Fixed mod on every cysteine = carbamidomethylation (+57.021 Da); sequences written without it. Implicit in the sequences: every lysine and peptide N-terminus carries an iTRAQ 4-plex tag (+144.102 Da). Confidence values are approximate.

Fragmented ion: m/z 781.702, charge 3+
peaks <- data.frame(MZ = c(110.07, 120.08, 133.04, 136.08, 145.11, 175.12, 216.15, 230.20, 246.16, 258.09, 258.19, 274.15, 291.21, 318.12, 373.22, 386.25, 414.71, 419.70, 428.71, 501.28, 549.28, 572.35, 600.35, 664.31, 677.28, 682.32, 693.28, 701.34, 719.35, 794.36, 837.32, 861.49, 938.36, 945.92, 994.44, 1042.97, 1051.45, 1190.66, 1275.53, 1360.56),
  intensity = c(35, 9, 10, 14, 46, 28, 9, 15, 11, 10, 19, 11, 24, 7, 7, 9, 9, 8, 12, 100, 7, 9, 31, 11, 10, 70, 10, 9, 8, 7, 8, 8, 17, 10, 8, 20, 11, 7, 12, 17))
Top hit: TMPASSHLVSHLTCPMCNR
Certainty: 99%
Not ruled out: none found
Molecular formula: C93[13C]3H159N30[15N]O29S4; Calculated mass: 2342.0874 Da; Intensity explained: 33%; Bonds covered: 9 of 18; Protein match: Tripartite motif-containing protein 42 (Trim42, Q9D2H5); Location: 133-151; Taxon: Mus musculus; Order taken from the database: M2-S6, L8-V9, S10-H11, P15-N18
Peak annotations: 175.12 (y1); 677.28 (y5); 837.32 (y6); 938.36 (y7); 1051.45 (y8); 1275.53 (y10); 246.16 (b1); 719.35 (b6); 428.71 (b7^2+); 701.34 (b6-H2O); 419.70 (b7-H2O^2+); 110.07 (imm. H); 133.04 (imm. C(cam)); 145.11 (cleaved tag)

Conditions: Origin (species): Mus musculus. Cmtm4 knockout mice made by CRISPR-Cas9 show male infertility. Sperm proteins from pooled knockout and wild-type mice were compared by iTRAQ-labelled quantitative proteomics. Recorded for this sample: material: sperm; itraq mix: Cmtm4 knockout and wild type. Cleaved with trypsin. For these measurements the instrument was Q Exactive.